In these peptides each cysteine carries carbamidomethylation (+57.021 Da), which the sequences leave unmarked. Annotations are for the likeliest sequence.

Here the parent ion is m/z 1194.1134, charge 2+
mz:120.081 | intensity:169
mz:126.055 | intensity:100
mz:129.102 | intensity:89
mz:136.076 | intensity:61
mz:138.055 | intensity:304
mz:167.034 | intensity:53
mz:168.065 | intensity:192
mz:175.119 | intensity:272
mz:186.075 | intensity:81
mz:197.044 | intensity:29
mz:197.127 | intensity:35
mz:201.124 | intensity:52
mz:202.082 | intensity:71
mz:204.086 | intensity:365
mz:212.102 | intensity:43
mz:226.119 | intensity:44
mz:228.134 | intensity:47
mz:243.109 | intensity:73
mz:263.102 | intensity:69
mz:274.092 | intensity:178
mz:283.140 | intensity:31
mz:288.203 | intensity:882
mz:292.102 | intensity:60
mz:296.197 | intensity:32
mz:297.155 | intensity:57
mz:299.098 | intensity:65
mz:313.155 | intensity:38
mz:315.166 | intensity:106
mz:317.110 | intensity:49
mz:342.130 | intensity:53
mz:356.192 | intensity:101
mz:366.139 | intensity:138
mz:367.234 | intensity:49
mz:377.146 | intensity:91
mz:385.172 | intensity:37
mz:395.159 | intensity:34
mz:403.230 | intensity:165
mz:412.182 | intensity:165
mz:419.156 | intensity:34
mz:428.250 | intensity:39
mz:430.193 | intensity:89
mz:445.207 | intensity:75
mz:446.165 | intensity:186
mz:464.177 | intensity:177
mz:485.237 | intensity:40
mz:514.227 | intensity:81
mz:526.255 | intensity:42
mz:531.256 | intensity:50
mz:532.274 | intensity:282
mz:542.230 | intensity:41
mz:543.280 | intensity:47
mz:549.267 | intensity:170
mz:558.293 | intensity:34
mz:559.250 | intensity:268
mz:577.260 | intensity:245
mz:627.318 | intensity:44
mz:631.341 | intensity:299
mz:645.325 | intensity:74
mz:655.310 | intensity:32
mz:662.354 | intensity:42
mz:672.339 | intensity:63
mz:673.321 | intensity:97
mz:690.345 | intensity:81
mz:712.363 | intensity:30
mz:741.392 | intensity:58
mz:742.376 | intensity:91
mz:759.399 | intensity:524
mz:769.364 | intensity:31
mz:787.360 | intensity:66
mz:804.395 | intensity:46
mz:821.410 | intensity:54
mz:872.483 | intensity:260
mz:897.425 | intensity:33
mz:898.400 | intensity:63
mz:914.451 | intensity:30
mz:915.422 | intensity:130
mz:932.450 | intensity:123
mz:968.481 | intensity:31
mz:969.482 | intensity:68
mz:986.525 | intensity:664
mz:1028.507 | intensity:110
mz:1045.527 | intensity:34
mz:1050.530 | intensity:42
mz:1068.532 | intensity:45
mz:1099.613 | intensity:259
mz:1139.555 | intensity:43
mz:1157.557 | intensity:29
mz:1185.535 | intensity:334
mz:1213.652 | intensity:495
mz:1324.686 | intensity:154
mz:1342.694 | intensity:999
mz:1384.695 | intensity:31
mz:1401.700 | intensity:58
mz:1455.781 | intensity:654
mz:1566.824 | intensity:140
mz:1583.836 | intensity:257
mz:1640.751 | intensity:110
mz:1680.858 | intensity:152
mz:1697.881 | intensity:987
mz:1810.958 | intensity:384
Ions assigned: y11 (1342.694), y14 (1697.881), y2 (288.203), y8 (986.525), y12 (1455.781), y6 (759.399), y10 (1213.652), y15 (1810.958), y5 (631.341), y4 (532.274), y1 (175.119), b5-H2O (559.250), y7 (872.483), y9 (1099.613), y13 (1583.836), b5 (577.260), b4-H2O (446.165), b4 (464.177), a5 (549.267), F immonium (120.081), y3 (403.230), y11-H2O (1324.686), y14-NH3 (1680.858), y13-NH3 (1566.824), b8-NH3 (915.422), b8 (932.450), b9-NH3 (1028.507), internal-NSL (315.166), internal-INQ (356.192), b6-NH3 (673.321), y6-NH3 (742.376), b3 (377.146), internal-DNSL (430.193), b6 (690.345), internal-NQ (243.109), internal-NS (202.082), b2 (263.102), b7-NH3 (787.360), internal-DNS-H2O (299.098), b6-H2O (672.339), b12 (1401.700), y6-H2O (741.392), internal-NSL-H2O (297.155), internal-SL (201.124), internal-DNS (317.110), internal-IN (228.134), b7 (804.395), a6 (662.354), internal-NQIE (485.237), internal-NSLI (428.250), b9 (1045.527), b10-NH3 (1157.557)
Candidate sequences:
* FDNSLINQIENLNIQVEDIR, probability 99%
Elemental formula: C103H167N29O36
Calculated monoisotopic mass: 2386.2129 Da
Mass error: -0.3 ppm
Intensity explained: 75%
Organism: Homo sapiens
Measured neutral mass: 2386.212 Da
Residues the ladder does not order: F1-D2

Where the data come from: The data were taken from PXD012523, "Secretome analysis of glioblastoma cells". Organism: Homo sapiens. Sample conditions: strain: LN308 glioblastoma cell line; material: conditioned medium (secretome); medium: serum-free DMEM; extract: ethanol-precipitated proteins, tryptic digest. enzyme=trypsin. The spectra were recorded on Q Exactive.